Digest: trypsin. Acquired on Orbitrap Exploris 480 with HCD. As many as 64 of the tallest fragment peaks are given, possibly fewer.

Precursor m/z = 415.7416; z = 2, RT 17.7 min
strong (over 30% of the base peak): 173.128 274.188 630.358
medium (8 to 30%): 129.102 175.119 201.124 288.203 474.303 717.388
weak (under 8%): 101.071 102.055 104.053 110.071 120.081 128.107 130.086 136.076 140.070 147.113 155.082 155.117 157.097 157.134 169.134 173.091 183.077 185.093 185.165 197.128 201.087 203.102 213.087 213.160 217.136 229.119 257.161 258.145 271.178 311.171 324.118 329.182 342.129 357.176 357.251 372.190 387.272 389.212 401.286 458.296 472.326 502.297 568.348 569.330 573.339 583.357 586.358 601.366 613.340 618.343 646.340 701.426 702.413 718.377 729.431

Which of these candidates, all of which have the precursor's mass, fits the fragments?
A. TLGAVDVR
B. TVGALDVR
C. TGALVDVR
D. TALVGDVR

Choose B, TVGALDVR. Compare the matched b and y ions: 4 for A, 10 for B, 5 for C and 5 for D.

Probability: 99%
Fragment ions: 630.36 y6+, 173.13 a2+, 274.19 y2+, 201.12 b2+, 129.10 int VG-CO, 175.12 y1+, 573.34 y5+, 311.17 b4-H2O+, 258.15 b3+, 502.30 y4+, 389.21 y3+, 729.43 y7+, 357.18 int GALD, 157.10 int VG, 229.12 int LD, 257.16 y2-NH3+, 329.18 b4+, 372.19 y3-NH3+